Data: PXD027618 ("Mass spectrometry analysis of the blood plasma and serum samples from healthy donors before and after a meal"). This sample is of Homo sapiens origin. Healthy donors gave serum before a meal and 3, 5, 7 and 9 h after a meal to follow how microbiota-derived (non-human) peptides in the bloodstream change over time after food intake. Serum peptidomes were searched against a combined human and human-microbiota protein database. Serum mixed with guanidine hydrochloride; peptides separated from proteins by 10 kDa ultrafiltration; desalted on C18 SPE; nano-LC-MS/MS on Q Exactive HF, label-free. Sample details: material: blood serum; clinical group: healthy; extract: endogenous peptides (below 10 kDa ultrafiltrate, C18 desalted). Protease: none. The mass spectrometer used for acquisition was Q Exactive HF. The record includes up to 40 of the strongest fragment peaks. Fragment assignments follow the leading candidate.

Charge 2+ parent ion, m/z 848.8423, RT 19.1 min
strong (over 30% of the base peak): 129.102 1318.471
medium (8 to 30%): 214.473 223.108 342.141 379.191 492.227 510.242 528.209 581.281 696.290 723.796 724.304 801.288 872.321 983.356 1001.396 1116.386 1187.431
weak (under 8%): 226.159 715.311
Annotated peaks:
m/z 1318.471: y13
m/z 1187.431: y12
m/z 1116.386: y11
m/z 342.141: y3
m/z 223.108: a2
m/z 510.242: b4
m/z 492.227: b4-H2O
m/z 581.281: b5
m/z 801.288: y8
m/z 1001.396: y10
m/z 724.304: y14^2 13C
m/z 983.356: y10-H2O
m/z 723.796: y14^2
m/z 528.209: y5
m/z 872.321: y9
m/z 696.290: b6
m/z 379.191: b3
Leading candidate: SYKMADEAGSEADHEG (confidence 99%)
Modifications: none
Formula: C68H101N19O30S
Precursor error: +1.1 ppm
Matched intensity: 66%
Bonds covered: 9 of 15
Source protein: Fibrinogen alpha chain (FGA, P02671)
Neutral mass: 1695.670 Da